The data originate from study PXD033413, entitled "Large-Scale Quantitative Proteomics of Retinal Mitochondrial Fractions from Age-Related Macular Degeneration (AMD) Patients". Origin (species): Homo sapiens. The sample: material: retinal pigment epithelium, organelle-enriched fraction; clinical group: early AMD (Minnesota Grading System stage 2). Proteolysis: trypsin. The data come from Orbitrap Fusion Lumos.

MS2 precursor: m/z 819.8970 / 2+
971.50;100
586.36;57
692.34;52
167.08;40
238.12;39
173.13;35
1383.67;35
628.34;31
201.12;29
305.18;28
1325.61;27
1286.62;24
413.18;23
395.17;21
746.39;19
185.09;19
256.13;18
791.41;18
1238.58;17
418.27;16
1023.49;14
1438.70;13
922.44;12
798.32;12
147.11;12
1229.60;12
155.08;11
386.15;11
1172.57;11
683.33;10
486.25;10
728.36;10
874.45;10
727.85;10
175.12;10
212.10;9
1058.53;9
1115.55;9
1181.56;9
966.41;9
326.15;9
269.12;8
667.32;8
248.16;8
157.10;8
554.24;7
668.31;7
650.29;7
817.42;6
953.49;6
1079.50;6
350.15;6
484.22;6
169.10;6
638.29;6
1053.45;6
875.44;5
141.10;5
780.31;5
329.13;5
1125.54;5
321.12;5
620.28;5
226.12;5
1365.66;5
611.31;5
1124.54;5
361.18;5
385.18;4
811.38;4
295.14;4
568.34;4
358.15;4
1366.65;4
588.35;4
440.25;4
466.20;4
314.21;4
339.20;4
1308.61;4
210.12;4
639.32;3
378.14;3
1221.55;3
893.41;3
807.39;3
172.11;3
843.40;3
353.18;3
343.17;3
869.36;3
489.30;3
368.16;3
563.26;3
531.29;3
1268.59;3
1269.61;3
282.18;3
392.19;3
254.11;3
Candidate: PSAPGGGGSPGAC[Carbamidomethyl]PALGTK
Match confidence: 99%
Could also be: -
Modified residues: carbamidomethylation on C13
Calculated monoisotopic mass: 1637.7832 Da
Error: -2.3 ppm
Matched intensity: 64%
Organism: Homo sapiens
Measured neutral mass: 1637.779 Da
Explained peaks: 147.11 is y1, 248.16 is y2, 305.18 is y3, 418.27 is y4, 489.30 is y5, 586.36 is y6, 746.39 is y7, 817.42 is y8, 874.45 is y9, 971.50 is y10, 486.25 is y10++, 1058.53 is y11, 1115.55 is y12, 1172.57 is y13, 1229.60 is y14, 1286.62 is y15, 1383.67 is y16, 692.34 is y16++, 727.85 is y17++, 185.09 is b2, 256.13 is b3, 353.18 is b4, 893.41 is b12, 1053.45 is b13, 1221.55 is b15, 568.34 is y6-H2O, 953.49 is y10-H2O, 1268.59 is y15-H2O, 1365.66 is y16-H2O, 1366.65 is y16-NH3, 683.33 is y16-H2O++, 167.08 is b2-H2O, 238.12 is b3-H2O, 392.19 is b5-H2O, 563.26 is b8-H2O, 650.29 is b9-H2O, 157.10 is a2, 811.38 is precursor-NH3++, 141.10 is int AP-CO, 155.08 is int PG, 169.10 is int AP, 212.10 is int PGG, 226.12 is int APG, 269.12 is int PGGG, 282.18 is int PAL, 326.15 is int PGGGG, 329.13 is int AC[Carbamidomethyl]P, 339.20 is int PALG, 386.15 is int PGAC[Carbamidomethyl], 413.18 is int PGGGGS, 440.25 is int PALGT, 554.24 is int PGAC[Carbamidomethyl]PA